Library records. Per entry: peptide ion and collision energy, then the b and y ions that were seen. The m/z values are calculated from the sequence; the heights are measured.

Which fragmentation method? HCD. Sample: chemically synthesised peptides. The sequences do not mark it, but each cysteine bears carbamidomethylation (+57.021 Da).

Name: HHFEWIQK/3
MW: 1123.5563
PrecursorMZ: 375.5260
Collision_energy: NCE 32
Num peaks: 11
138.066 60 b2^2
147.113 140 y1
275.125 999 b2
275.171 140 y2
276.122 160 b4^2
369.161 60 b5^2
388.255 130 y3
422.194 170 b3
551.236 260 b4
574.335 80 y4
737.315 130 b5

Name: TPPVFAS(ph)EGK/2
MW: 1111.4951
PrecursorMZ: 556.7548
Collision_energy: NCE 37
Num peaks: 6
147.113 979 y1
199.108 999 b2
204.134 689 y2
296.160 180 b3
333.177 270 y3
914.402 220 y8

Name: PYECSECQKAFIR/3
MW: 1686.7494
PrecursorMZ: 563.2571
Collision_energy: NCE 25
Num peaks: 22
175.119 60 y1
261.123 200 b2
288.203 10 y2
381.735 10 y6^2
390.166 100 b3
435.271 60 y3
461.750 70 y7^2
506.309 160 y4
526.271 30 y8^2
550.197 30 b4
569.787 110 y9^2
627.250 10 b10^2
634.404 80 y5
649.803 390 y10^2
714.324 999 y11^2
762.462 30 y6
766.271 40 b6
795.856 889 y12^2
922.493 20 y7
926.302 20 b7
1054.360 20 b8
1138.567 20 y9

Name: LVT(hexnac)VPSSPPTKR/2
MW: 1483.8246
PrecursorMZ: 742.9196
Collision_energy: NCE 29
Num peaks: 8
175.119 20 y1
213.160 90 b2
435.246 270 y8^2
484.780 80 y9^2
598.367 70 y5
772.431 20 y7
869.484 999 y8
968.552 80 y9

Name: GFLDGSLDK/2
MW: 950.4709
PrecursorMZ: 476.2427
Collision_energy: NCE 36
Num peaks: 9
147.113 260 y1
205.097 420 b2
262.140 769 y2
318.181 20 b3
375.224 280 y3
462.256 150 y4
519.277 859 y5
634.304 999 y6
747.388 649 y7

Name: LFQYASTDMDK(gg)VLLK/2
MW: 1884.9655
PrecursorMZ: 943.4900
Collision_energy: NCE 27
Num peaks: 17
147.113 160 y1
260.197 100 y2
261.160 230 b2
373.281 250 y3
389.218 669 b3
472.349 90 y4
552.282 150 b4
623.319 190 b5
813.414 180 y13^2
813.895 100 b13^2
886.948 210 y14^2
960.555 240 y7
1075.582 260 y8
1176.629 440 y9
1263.661 999 y10
1334.698 789 y11
1497.762 549 y12

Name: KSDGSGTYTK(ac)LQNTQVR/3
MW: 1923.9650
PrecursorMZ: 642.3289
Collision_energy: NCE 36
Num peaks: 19
175.119 260 y1
216.134 10 b2
274.187 120 y2
331.161 50 b3
402.246 90 y3
475.215 40 b5
503.294 230 y4
532.236 20 b6
534.254 20 b10^2
617.337 639 y5
633.284 150 b7
745.395 999 y6
796.347 170 b8
858.479 739 y7
897.395 200 b9
1028.585 130 y8
1067.500 190 b10
1129.632 90 y9
1180.584 50 b11

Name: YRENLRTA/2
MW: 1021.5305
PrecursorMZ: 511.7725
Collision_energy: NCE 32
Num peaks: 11
191.103 400 y2
320.172 100 b2
347.204 100 y3
416.725 599 b6^2
430.241 200 y7^2
460.288 100 y4
467.249 100 b7^2
563.257 300 b4
574.331 300 y5
676.341 300 b5
703.373 999 y6

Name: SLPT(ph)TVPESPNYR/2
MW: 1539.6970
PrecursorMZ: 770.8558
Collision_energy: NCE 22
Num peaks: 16
175.119 10 y1
201.123 20 b2
298.176 20 b3
431.706 10 y7^2
479.190 90 b4
549.278 30 y4
580.238 20 b5
636.310 40 y5
670.798 999 y11^2
679.306 170 b6
765.353 20 y6
862.405 869 y7
961.474 80 y8
1062.521 30 y9
1243.535 10 y10
1340.588 10 y11

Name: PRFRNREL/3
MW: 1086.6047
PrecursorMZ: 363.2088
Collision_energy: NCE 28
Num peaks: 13
132.102 264 y1
254.161 434 b2
279.169 339 b4^2
336.190 434 b5^2
344.198 170 y5^2
414.241 377 b6^2
417.246 170 y3
417.733 999 y6^2
478.762 434 b7^2
495.783 94 y7^2
531.289 509 y4
671.374 113 b5
956.517 38 b7

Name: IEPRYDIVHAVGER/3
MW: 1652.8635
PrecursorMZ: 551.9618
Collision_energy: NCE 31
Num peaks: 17
175.119 220 y1
243.134 140 b2
334.677 799 y6^2
361.183 190 y3
384.212 40 y7^2
440.754 110 y8^2
460.251 480 y4
531.289 999 y5
562.298 300 b9^2
597.817 150 b10^2
668.347 569 y6
706.376 629 y12^2
767.416 90 y7
770.897 50 y13^2
774.378 430 b6
887.462 470 b7
986.531 719 b8

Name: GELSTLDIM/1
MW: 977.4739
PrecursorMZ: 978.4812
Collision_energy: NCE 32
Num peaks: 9
150.058 20 y1
187.071 460 b2
263.142 140 y2
300.155 999 b3
387.187 310 b4
488.235 160 b5
601.319 70 b6
716.346 210 b7
829.430 30 b8

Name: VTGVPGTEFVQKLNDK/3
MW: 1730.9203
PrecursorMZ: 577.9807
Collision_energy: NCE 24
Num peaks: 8
201.123 100 b2
258.145 50 b3
357.213 70 b4
639.838 20 y11^2
688.364 999 y12^2
737.899 10 y13^2
766.409 310 y14^2
816.933 140 y15^2